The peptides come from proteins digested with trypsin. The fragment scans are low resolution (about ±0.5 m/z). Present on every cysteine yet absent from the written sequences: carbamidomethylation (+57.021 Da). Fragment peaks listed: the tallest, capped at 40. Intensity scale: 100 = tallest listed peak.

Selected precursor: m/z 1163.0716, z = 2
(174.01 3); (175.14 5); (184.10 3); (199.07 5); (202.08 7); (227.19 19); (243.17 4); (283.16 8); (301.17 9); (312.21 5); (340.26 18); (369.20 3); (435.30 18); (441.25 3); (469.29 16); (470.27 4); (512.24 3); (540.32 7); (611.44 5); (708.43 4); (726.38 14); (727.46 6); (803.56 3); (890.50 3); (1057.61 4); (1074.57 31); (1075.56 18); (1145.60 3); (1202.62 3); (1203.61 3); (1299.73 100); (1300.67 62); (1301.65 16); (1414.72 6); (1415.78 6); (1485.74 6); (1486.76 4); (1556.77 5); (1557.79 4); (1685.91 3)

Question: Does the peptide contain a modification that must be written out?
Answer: No reportable modification.

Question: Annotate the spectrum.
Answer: y1 +R at 175.14, y3 +LF at 435.30, y7 at 803.56, y8 +S at 890.50, y10 +PS at 1074.57, y11 +A at 1145.60, y12 +G at 1202.62, y13 +P at 1299.73, y14 +D at 1414.72, y15 +A at 1485.74, y16 +A at 1556.77, y17 +E at 1685.91, b2 +NS at 202.08, b3 +V at 301.17, y10-17 at 1057.61, b2-18 at 184.10, b3-18 at 283.16, a2 at 174.01, y10+i at 1075.56, y12+i at 1203.61, y13+i at 1300.67, y14+i at 1415.78, y15+i at 1486.76, y16+i at 1557.79

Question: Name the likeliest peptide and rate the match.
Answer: NSVPELEAADPGAPSSGPVDLFR
Est. probability: 99%

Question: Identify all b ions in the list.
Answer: b2 and b3.

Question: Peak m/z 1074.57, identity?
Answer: Peak m/z 1074.57 -> y10: the last 10 residues (PSSGPVDLFR), charge 1+.

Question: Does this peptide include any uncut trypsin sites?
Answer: None present.